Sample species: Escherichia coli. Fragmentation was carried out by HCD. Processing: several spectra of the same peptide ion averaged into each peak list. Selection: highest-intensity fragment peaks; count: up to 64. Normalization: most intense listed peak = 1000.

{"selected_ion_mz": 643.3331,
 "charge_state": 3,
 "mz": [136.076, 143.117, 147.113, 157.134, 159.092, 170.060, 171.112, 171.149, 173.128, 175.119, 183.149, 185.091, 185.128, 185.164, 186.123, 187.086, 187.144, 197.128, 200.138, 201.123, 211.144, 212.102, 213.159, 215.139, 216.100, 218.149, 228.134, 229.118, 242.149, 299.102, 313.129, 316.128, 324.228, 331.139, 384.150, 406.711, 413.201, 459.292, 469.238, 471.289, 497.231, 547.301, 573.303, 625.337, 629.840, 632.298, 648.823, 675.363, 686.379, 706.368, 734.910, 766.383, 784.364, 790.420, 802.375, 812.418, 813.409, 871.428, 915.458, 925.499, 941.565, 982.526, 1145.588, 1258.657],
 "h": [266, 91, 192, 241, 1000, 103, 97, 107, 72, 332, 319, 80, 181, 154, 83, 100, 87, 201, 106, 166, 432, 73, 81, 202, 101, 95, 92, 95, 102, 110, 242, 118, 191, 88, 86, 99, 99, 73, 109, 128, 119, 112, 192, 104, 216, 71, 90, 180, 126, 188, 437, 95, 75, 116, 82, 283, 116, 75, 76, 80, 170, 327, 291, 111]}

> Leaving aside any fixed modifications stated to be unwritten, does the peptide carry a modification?
No.

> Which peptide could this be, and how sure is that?
1) GSWEPLLYGLHQMQLR - 0.99

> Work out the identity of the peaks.
ion	m/z
y1	175.119
y4	547.301
y5	675.363
y6	812.418
y6^2	406.711
y7	925.499
y8	982.526
y9	1145.588
y9^2	573.303
y10	1258.657
y10^2	629.840
y11^2	686.379
y12^2	734.910
b3	331.139
y13-H2O^2	790.420
b3-H2O	313.129
int GL-CO	143.117
int GL	171.112
int PL-CO	183.149
int PL	211.144
int QL	242.149
int WE	316.128
int PLL	324.228
immonium Y	136.076
immonium W	159.092
y6 M+1	813.409

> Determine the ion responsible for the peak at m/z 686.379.
At m/z 686.379: y11^2, corresponding to the last 11 residues (LLYGLHQMQLR), charge 2+.

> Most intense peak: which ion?
The peak at m/z 159.092 belongs to immonium W, i.e. the immonium ion of tryptophan.